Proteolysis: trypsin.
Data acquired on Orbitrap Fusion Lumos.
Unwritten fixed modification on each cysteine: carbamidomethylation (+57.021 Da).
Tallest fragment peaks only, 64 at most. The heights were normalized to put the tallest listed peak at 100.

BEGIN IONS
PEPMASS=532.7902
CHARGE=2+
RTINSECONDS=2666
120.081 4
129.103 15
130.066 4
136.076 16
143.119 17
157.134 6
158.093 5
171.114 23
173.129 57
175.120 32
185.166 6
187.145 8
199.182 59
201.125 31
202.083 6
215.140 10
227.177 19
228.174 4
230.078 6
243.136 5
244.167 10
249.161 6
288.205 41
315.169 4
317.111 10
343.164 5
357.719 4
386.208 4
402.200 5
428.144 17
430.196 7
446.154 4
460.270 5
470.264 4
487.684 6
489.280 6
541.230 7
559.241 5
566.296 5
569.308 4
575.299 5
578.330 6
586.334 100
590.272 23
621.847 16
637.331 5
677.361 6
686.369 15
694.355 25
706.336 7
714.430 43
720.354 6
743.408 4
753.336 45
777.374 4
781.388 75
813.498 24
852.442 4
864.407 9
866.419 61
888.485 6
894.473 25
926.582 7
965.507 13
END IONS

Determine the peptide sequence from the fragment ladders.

At charge 2+, a precursor m/z of 532.7902 gives a neutral mass of 1063.566 Da.

y series from the C-terminal end, starting value H2O + H+ (19.018):
y1 175.120: +156.102 = R
y2 288.205: +113.085 = L/I
y4 566.296: +278.091 = maybe D + Y, or F + M, or M + M(+15.99); order not shown
y5 637.331: +71.035 = A
y6 694.355: +57.024 = G
y7 781.388: +87.033 = S
y8 894.473: +113.085 = L/I
y9 965.507: +71.034 = A
What is left from the last y ion to MH+: 99.07 = V

b fragments, read from the N-terminus, starting with one proton (1.007):
b2 171.114: +170.107 = maybe A + V, or G + L/I; order not shown
b? 777.374: +606.260 = a gap that this step does not resolve
What remains between the final b ion and the whole peptide (MH+, less water)? 269.19 = maybe L/I + R; order not shown

That gives VALSGA(278.091 Da)LR; these steps do not settle the rest. I and L are not distinguished.

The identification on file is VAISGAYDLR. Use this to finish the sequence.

278.091: YD, 278.090 by calculation
The peptide's calculated mass is 1063.566 Da.

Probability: 99%
Fragment ions: y1 = 175.120; y2 = 288.205; y4 = 566.296; y5 = 637.331; y6 = 694.355; y7 = 781.388; y8 = 894.473; y9 = 965.507; b2 = 171.114; b8 = 777.374; y1-NH3 = 158.093; y3-NH3 = 386.208; a2 = 143.119; Y immonium = 136.076